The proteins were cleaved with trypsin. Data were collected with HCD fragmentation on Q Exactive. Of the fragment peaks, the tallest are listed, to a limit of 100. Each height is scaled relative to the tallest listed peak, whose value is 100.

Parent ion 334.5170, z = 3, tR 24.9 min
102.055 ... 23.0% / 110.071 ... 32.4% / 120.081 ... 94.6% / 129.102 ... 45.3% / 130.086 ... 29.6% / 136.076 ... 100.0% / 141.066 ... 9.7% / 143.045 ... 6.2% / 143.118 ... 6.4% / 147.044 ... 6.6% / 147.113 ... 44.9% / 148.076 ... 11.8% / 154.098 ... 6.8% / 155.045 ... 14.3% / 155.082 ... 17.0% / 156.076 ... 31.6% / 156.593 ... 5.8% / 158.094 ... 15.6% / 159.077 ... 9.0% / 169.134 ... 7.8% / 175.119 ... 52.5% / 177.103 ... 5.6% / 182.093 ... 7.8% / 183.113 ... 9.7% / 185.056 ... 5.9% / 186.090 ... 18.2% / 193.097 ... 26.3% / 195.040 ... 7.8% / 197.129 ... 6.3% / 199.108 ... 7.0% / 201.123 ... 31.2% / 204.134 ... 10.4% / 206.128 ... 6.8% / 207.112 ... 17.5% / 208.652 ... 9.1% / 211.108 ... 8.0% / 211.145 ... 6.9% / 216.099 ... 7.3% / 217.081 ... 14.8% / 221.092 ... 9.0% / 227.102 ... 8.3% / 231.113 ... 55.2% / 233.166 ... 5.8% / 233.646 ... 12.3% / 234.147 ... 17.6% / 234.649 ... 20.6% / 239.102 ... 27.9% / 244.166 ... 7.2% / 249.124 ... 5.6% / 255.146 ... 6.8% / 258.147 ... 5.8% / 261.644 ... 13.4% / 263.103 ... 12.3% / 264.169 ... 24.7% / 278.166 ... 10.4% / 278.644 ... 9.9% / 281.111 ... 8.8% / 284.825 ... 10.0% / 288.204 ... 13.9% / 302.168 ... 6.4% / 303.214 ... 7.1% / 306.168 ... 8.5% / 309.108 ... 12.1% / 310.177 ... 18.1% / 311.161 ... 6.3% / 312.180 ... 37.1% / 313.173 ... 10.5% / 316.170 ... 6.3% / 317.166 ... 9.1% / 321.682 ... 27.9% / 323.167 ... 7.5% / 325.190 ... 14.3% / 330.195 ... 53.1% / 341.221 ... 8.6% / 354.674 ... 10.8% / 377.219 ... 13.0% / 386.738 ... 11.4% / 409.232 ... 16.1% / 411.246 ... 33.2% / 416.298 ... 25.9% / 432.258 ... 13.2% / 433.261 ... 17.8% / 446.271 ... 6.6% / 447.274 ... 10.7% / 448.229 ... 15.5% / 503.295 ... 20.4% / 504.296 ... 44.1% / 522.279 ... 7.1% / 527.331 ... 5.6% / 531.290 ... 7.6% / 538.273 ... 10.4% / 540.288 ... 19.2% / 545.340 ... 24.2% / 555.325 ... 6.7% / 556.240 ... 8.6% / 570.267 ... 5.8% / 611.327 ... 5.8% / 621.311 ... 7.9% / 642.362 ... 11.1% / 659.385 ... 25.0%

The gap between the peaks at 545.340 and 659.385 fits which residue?
A difference of 114.045 is observed; it matches asparagine (N), residue mass 114.043.

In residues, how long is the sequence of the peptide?
8 amino acid residues.

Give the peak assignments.
imm. E = 102.06, y1-18 = 129.10, y1-17 = 130.09, y1 = 147.11, y3^2 = 208.65, y4-18^2 = 264.17, y2 = 303.21, y5-17^2 = 321.68, y5^2 = 330.20, y6^2 = 386.74, y3 = 416.30, y4-18 = 527.33, y4 = 545.34, y5-17 = 642.36, y5 = 659.39

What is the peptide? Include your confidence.
NDLNELRK
P(correct): 0.99